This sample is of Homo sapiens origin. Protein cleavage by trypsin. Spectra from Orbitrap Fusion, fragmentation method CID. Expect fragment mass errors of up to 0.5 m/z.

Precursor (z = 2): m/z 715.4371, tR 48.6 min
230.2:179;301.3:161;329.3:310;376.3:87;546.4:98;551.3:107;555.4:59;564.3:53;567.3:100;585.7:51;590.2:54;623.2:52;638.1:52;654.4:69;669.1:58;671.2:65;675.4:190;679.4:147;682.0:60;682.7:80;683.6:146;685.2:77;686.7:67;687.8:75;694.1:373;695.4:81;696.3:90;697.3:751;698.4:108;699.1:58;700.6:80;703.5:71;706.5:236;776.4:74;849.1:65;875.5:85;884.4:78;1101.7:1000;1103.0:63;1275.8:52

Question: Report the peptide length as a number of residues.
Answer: Residue count: 8.

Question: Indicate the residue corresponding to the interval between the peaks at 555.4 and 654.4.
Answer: They sit 99.0 apart, and that matches valine (V) (residue mass 99.1).

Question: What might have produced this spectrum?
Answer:
- (+229.16)-VPEVTEK(+42.01)K(+229.16) (0.99)

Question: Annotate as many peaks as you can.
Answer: y1 = 376.3 | y2 = 546.4 | y3 = 675.4 | y4 = 776.4 | y5 = 875.5 | y7 = 1101.7 | y7^2+ = 551.3 | b1 = 329.3 | b3 = 555.4 | b4 = 654.4 | b6 = 884.4 | a1 = 301.3 | p-18^2+ = 706.5

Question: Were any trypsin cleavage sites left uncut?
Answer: No, none.